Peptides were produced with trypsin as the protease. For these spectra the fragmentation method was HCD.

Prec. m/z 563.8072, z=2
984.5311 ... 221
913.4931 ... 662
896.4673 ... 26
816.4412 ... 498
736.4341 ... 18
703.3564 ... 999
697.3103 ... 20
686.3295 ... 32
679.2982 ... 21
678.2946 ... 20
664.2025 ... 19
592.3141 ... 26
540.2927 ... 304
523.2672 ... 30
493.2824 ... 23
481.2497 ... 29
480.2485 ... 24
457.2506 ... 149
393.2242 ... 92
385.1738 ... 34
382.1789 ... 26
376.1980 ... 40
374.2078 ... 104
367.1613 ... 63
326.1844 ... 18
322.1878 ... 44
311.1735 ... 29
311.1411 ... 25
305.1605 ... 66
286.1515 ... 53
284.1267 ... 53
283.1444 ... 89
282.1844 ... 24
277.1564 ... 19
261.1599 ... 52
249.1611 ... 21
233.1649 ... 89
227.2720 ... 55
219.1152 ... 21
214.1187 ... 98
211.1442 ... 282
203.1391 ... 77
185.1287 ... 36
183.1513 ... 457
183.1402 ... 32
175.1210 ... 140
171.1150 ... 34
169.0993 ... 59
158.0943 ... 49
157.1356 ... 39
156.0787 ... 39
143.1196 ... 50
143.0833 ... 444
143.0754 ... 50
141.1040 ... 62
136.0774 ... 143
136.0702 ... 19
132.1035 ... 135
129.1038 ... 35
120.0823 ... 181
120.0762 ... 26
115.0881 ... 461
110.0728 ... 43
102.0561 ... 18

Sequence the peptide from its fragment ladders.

The precursor ion (m/z 563.8072, charge 2+) has a neutral mass of 1125.600 Da.

y series, C-terminal residue first, counted from water plus a proton (19.018):
y1 175.1210: +156.1032 = R
y2 322.1878: +147.0668 = F
y3 393.2242: +71.0364 = A
y4 540.2927: +147.0685 = F
y5 703.3564: +163.0637 = Y
y6 816.4412: +113.0848 = L/I
y7 913.4931: +97.0519 = P
y8 984.5311: +71.0380 = A
Last y ion to MH+: 142.08 = a mass that would fit A + A

Start at 1.007 (a proton) and follow the b series from the N-terminus:
b? 143.0833: +142.0760 = a mass that would fit A + A
b? 214.1187: +71.0354 = A
b? 311.1735: +97.0548 = P

Reading, N- to C-terminus: [gap 142.0760]APLYFAFR (unresolved stretches are given as masses). Read L as L or I.

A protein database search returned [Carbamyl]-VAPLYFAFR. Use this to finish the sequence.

142.0760 Da is [Carbamyl]-V, whose residues add up to 142.074.
Its calculated mass is 1125.597 Da, and the precursor gives 1125.600.

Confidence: 90%
Identified fragments: y1 175.1210, y2 322.1878, y3 393.2242, y4 540.2927, y5 703.3564, y6 816.4412, y7 913.4931, y7(2+) 457.2506, y8 984.5311, b1 143.0833, b2 214.1187, b3 311.1735, y1-17 158.0943, y2-17 305.1605, y3-17 376.1980, y4-17 523.2672, y5-17 686.3295, y7-17 896.4673, a1 115.0881, internal AP-28 141.1040, internal AP 169.0993, internal PL-28 183.1513, internal PL 211.1442, internal FA 219.1152, internal LY-28 249.1611, internal LY 277.1564, internal YF-28 283.1444, internal YF 311.1411, internal PLY 374.2078, internal YFA 382.1789, internal PLYFA 592.3141, imm. F 120.0823, imm. Y 136.0774